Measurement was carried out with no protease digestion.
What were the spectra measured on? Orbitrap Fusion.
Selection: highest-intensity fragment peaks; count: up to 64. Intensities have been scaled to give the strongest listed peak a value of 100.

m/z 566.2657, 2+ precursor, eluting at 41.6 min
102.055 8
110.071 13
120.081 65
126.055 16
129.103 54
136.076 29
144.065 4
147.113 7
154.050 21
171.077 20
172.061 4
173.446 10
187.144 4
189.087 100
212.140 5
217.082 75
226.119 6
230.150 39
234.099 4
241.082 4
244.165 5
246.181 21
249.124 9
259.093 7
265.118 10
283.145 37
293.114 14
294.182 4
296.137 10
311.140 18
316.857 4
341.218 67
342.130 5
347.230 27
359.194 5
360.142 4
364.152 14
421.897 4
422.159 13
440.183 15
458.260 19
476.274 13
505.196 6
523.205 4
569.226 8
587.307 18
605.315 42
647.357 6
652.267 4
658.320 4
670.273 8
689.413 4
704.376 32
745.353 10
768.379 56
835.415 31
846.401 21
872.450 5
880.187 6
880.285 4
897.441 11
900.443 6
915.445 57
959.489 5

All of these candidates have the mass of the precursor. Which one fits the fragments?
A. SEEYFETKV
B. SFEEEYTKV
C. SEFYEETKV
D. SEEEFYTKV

SEFYEETKV, listed as C.

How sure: 99%
Assigned peaks: 246.181 [y_2]; 347.230 [y_3]; 476.274 [y_4]; 605.315 [y_5]; 768.379 [y_6]; 915.445 [y_7]; 217.082 [b_2]; 364.152 [b_3]; 458.260 [y_4-H2O]; 587.307 [y_5-H2O]; 897.441 [y_7-H2O]; 189.087 [a_2]; 212.140 [TK-H2O internal]; 230.150 [TK internal]; 241.082 [EE-H2O internal]; 259.093 [EE internal]; 265.118 [YE-CO internal]; 283.145 [FY-CO internal]; 293.114 [YE internal]; 311.140 [FY internal]; 342.130 [EET-H2O internal]; 359.194 [ETK internal]; 360.142 [EET internal]; 422.159 [YEE internal]; 440.183 [EFY internal]; 523.205 [YEET internal]; 569.226 [EFYE internal]; 102.055 [imm E]; 120.081 [imm F]; 136.076 [imm Y]